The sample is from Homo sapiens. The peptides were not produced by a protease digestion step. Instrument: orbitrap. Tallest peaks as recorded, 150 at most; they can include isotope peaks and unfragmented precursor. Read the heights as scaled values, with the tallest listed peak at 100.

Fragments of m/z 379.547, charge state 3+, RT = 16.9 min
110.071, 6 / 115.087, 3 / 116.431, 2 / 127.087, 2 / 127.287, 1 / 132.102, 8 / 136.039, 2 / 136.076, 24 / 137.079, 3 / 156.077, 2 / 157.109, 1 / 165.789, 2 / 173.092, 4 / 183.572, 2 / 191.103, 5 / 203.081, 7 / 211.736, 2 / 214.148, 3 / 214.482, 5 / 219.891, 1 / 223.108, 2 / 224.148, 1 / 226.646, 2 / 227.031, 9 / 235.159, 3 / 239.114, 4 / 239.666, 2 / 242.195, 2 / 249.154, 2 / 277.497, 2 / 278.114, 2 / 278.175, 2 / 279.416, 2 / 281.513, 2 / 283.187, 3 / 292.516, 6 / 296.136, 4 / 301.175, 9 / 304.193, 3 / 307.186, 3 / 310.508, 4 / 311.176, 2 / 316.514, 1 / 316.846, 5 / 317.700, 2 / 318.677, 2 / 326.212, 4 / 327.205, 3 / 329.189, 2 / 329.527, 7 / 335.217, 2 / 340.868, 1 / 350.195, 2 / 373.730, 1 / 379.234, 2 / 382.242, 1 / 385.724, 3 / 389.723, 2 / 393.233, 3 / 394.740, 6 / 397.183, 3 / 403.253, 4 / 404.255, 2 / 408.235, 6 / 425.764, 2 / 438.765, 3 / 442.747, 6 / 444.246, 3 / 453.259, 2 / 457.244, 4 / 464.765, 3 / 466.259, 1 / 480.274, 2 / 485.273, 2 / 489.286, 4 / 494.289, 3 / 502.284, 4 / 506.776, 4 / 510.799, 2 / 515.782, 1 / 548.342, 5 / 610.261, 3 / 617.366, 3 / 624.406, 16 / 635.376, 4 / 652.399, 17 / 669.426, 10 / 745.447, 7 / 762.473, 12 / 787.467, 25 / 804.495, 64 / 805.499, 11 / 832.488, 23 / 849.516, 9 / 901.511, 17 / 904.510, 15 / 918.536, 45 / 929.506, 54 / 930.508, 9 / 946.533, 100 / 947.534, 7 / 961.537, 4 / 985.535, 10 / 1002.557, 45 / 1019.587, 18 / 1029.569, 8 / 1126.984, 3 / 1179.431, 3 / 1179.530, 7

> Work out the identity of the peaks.
946.53: b7+ | 804.50: a6+ | 929.51: b7-NH3+ | 918.54: a7+ | 136.08: immonium Y | 832.49: b6+ | 652.40: b5-NH3+ | 805.50: a6+ isotope | 669.43: b5+ | 930.51: b7-NH3+ isotope | 1029.57: b8-H2O+ | 947.53: b7+ isotope | 408.24: b6-NH3++ | 191.10: y2+ | 173.09: y2-H2O+ | 326.21: b5-H2O++ | 283.19: b4-NH3++ | 464.77: b7-H2O++ | 235.16: b3++ | 137.08: immonium Y isotope | 226.65: b3-NH3++ | 335.22: b5++ | 157.11: b2++ | 515.78: b8-NH3++

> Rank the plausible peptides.
RRRLSYNTA (prob. 99%)

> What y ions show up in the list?
y2.

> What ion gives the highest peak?
m/z 946.533 = b7+; the first 7 residues (RRRLSYN), charge 1+.